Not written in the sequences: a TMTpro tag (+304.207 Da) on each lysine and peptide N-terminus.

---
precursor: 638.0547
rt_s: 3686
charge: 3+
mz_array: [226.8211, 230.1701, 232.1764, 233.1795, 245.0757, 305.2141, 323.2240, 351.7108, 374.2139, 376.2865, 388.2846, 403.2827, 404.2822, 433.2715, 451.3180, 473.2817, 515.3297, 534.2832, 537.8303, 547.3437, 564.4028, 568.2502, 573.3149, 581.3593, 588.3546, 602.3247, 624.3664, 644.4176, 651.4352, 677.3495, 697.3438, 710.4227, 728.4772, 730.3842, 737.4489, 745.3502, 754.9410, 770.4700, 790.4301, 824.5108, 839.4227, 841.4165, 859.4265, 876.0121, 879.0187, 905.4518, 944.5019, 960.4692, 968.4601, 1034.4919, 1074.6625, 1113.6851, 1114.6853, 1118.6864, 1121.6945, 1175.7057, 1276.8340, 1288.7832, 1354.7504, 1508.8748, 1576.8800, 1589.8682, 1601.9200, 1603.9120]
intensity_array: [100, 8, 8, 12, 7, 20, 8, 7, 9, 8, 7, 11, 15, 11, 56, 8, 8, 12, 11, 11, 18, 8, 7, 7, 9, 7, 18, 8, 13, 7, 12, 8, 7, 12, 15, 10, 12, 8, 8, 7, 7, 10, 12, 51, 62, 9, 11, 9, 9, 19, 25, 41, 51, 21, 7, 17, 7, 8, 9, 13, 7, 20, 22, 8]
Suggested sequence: VGYLTPGDKVVR
Confidence in the match: secure
Calculated mass: 1911.1439 Da
Precursor error: -0.8 ppm
Explained intensity: 18%
Bonds covered: 5 of 11
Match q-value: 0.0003
Organism: Bdellovibrio bacteriovorus
Precursor neutral mass: 1911.142 Da
Fragment ions: intact tag at 305.21 | a_1+ at 376.29 | y_4++ at 403.28 | b_1+ at 404.28 | y_7++ at 537.83 | y_8++ at 588.35 | b_3+ at 624.37 | b_4+ at 737.45 | y_11++ at 754.94 | y_7+ at 1074.66 | y_8+ at 1175.71 | y_9+ at 1288.78 | y_11+ at 1508.87
Probable co-eluting peptide: ELDQDEVQSLK (3+), giving y_1+ at 451.32 | b_2+ at 547.34 | y_2+ at 564.40 | y_3+ at 651.44 | b_4+ at 790.43 | b_5+ at 905.45 | b_6+ at 1034.49

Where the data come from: Biological source: Bdellovibrio bacteriovorus HD100. The sample: strain: HD100 and K-12 MG1655; material: cell pellet; genotype: wild type; medium: Ca/HEPES buffer. The enzyme used for digestion was trypsin. Spectrometer: Orbitrap Fusion Lumos.